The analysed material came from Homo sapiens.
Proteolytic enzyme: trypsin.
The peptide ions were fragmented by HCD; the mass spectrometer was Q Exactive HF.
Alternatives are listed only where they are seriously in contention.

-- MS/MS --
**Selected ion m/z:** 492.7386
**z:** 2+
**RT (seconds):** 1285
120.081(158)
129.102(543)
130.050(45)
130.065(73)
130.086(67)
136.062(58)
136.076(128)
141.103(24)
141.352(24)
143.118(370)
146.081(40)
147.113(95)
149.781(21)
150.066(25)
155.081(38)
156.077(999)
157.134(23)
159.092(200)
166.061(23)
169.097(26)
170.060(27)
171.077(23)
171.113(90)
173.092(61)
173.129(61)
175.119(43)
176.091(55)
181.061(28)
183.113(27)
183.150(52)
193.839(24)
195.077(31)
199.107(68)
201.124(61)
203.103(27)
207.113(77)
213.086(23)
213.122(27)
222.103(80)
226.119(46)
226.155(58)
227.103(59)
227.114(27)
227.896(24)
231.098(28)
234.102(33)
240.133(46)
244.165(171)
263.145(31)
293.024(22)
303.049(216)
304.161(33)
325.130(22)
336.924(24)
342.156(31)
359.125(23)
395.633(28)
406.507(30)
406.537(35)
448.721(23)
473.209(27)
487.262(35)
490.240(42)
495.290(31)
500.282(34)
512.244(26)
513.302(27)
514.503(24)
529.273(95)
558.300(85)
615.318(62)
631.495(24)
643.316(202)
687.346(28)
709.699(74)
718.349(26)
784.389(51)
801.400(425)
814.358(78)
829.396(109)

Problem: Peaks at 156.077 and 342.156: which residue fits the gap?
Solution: The observed gap, 186.079, agrees with the residue mass of tryptophan (W), 186.079.

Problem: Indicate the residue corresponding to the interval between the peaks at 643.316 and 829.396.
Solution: Gap 186.080: tryptophan (W), residue mass 186.079.

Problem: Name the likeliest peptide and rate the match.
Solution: GISRDNWH
Assignment confidence: 0.90
Other contenders: none close

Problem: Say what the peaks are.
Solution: [(143.118, "a2"), (156.077, "y1"), (159.092, "immonium W"), (171.113, "b2"), (240.133, "b3-H2O"), (342.156, "y2"), (473.209, "internal-SRDN"), (512.244, "b5-NH3"), (529.273, "b5"), (615.318, "a6"), (643.316, "b6"), (801.400, "a7"), (814.358, "y6"), (829.396, "b7")]

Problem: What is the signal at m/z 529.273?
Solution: The ion b5 accounts for m/z 529.273: the first 5 residues (GISRD), charge 1+.

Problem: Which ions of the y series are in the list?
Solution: y1, y2 and y6.

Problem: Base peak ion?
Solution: The peak at m/z 156.077 comes from y1, that is, the last residue (H), charge 1+.